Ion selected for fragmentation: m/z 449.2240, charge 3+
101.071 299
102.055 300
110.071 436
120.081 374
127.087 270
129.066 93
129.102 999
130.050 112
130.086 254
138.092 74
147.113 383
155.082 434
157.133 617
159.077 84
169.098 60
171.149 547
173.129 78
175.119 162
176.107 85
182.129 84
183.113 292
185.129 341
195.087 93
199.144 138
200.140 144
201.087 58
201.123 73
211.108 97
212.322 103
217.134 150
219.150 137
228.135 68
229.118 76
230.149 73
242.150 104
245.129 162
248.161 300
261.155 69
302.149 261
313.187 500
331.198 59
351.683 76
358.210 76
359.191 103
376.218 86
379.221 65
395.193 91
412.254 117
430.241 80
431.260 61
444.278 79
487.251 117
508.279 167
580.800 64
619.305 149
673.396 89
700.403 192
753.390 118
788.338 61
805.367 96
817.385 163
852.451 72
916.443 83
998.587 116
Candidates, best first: {"ALQVEADNEQTK": 0.99}
Formula: C55H92N16O23; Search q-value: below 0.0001; Source protein: Protein GrpE (grpE, P15874); Observed mass: 1344.650 Da; Order taken from the database: A1-L2, A6-D7, N8-E9
Ion assignments:
101.07,imm Q
102.06,imm E
129.10,y1-H2O
130.09,y1-NH3
147.11,y1
157.13,a2
185.13,b2
230.15,y2-H2O
248.16,y2
313.19,b3
358.21,y3-H2O
359.19,y3-NH3
376.22,y3
412.25,b4
487.25,y4-H2O
619.31,y5
788.34,y7-NH3
805.37,y7

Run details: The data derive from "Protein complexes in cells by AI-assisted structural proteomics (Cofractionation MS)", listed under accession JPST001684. Organism of origin: Bacillus subtilis subsp. subtilis str. 168. Conditions of this sample: strain: 168. Protease used: trypsin. The peptides were measured on Q Exactive.